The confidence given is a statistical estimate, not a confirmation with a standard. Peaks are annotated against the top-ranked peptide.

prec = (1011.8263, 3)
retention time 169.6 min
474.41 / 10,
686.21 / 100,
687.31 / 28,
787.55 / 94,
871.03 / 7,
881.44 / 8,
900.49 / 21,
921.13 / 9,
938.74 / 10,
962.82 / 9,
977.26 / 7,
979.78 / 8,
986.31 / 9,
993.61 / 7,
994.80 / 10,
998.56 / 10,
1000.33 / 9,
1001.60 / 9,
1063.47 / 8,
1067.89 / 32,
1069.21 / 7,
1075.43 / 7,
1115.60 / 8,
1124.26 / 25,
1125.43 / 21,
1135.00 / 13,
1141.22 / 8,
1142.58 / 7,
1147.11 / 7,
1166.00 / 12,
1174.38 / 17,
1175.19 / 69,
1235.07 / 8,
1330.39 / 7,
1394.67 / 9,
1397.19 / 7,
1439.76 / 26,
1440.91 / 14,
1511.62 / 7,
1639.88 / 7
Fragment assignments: {"y3 +LWR": 474.41, "y5 +PD": 686.21, "y6 +T": 787.55, "y7 +L": 900.49, "y8 +Y": 1063.47, "b10": 1142.58, "b13 +LAL": 1439.76, "b18(2+)": 986.31, "b19(2+) +Y": 1067.89, "b20(2+) +L": 1124.26, "b18-18(2+)": 977.26, "y5+i": 687.31, "b13+i": 1440.91}
Top hit: TQGNFVTAC[+57.0215]YLALAQTC[+57.0215]AYLTPDLWR (fairly confident, 90%)
Backbone bonds with an ion: 7 of 25 | From protein: Small ribosomal subunit protein uS5 (PAPYR_3438, A0ABQ9YN29) | Location: 223-248 | Protein's organism: Paratrimastix pyriformis | Measured neutral mass: 3032.457 Da | Residues the ladder does not order: T1-Y10, L11-L13, A14-A18, P22-D23, L24-R26

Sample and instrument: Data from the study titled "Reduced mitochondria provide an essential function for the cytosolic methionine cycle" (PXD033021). The biological source of the sample is Paratrimastix pyriformis. Digestion protease: trypsin. Measured on Orbitrap Fusion (CID). Fragment masses are of low resolution, good to about 0.5 m/z.